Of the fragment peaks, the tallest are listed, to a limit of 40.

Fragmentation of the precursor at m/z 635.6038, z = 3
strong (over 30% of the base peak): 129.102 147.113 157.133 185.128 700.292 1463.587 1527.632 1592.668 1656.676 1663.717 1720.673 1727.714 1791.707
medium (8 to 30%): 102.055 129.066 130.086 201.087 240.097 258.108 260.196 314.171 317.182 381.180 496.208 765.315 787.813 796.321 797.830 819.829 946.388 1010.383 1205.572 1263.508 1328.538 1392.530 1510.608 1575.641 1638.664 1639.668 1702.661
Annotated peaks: 147.113 y1 +K, 381.180 y3 +SM(ox), 496.208 y4 +D, 1263.508 y10, 1392.530 y11 +E, 1463.587 y12 +A, 796.321 y13^2 +Q, 1720.673 y14 +E, 1791.707 y15 +A, 185.128 b2 +LA, 314.171 b3 +E, 129.102 y1-H2O, 130.086 y1-NH3, 317.182 y3-CH4SO, 240.097 y4-NH3^2, 1328.538 y11-CH4SO, 1527.632 y13-CH4SO, 787.813 y13-NH3^2, 1656.676 y14-CH4SO, 1702.661 y14-H2O, 1727.714 y15-CH4SO, 797.830 b14-NH3^2, 157.133 a2, 201.087 AE internal, 258.108 EQ internal, 102.055 imm E
Possible identities:
  LAEQAERYDDM(ox)ADSM(ox)K, very high
PTMs: oxidation on M11 and oxidation on M15
Elemental formula: C76H121N21O32S2
Calculated monoisotopic mass: 1903.7928 Da
Mass error: -1.7 ppm
Cleavages seen: 9 of 15
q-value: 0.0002
Protein's organism: Danio rerio
Order taken from the database: R7-A12, S14-M15

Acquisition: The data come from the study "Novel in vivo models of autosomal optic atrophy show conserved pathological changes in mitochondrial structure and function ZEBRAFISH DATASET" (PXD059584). Sample origin: Danio rerio. Sample details: material: larval heads. Cleaved with trypsin. MS instrument: Q Exactive. The software merged each recognised isotope cluster into one peak at charge 1.